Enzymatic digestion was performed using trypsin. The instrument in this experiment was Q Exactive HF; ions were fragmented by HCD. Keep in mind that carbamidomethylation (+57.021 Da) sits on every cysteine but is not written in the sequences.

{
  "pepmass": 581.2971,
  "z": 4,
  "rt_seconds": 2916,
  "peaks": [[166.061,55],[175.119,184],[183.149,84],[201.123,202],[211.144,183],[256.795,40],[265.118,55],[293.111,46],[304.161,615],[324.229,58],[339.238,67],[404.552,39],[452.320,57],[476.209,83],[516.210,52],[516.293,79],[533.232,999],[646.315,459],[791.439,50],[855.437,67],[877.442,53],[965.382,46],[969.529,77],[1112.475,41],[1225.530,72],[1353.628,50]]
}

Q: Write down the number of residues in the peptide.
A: It contains 20 residues.

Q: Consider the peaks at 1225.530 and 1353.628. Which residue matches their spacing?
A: gap=128.098; residue=lysine (K); residue mass=128.095

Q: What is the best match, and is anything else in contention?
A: YEKGENDEFLKPIIIGGDER, probability 0.99

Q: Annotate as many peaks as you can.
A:
* 175.119 = y1
* 183.149 = int PI-CO
* 211.144 = int PI
* 265.118 = a2
* 293.111 = b2
* 304.161 = y2
* 324.229 = int PII
* 339.238 = int LKP
* 452.320 = int LKPI
* 476.209 = y4
* 516.210 = y5-NH3
* 533.232 = y5
* 646.315 = y6
* 965.382 = b8
* 969.529 = y9
* 1225.530 = b10
* 1353.628 = b11

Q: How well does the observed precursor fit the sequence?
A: Calculated m/z 581.2958 implies an error of +2.3 ppm.

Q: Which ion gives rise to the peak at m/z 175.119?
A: m/z 175.119, ion y1, the last residue (R), charge 1+.